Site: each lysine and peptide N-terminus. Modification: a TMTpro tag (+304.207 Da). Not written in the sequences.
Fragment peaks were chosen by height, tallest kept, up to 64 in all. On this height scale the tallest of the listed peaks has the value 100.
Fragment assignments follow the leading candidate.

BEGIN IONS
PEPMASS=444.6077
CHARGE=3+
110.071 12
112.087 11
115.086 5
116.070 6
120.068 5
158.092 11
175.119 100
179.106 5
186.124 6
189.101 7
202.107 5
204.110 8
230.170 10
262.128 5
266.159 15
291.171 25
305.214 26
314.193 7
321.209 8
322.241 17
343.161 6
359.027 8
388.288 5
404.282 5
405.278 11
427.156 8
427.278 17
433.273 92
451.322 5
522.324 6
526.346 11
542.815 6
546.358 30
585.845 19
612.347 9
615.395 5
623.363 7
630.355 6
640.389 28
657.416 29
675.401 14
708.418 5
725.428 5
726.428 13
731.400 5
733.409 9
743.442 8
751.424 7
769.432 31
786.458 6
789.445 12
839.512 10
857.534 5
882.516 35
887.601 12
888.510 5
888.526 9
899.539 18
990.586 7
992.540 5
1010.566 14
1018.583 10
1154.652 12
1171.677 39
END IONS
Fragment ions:
175.119 y1 +R
657.416 y5
786.458 y6 +E
899.539 y7 +I
433.273 b1 +Q
546.358 b2 +I
675.401 b3 +E
789.445 b4 +N
888.510 b5 +V
158.092 y1-NH3
314.193 y2-NH3
427.278 y3-NH3
526.346 y4-NH3
640.389 y5-NH3
769.432 y6-NH3
882.516 y7-NH3
405.278 a1
343.161 ENV internal
112.087 Imm-R-NH3
305.214 intact tag
Possible identities:
  QIENVLRR (very high)
Mods: only the fixed ones
Molecular formula: C51[13C]7H103N17[15N]2O16
Intensity explained: 55%
Backbone bonds with an ion: 6 of 7
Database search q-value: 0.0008
Precursor neutral mass: 1330.801 Da

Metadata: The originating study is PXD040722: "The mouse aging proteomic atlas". Sample species: Mus musculus. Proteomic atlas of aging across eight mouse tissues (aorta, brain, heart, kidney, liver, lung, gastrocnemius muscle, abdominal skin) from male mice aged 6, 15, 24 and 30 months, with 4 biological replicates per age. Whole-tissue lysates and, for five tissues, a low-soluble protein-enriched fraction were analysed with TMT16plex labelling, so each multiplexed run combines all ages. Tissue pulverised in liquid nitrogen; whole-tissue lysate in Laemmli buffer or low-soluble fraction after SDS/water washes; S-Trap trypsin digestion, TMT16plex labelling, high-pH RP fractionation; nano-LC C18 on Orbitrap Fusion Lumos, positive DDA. Proteolytic enzyme: trypsin. Which instrument? Orbitrap Fusion Lumos.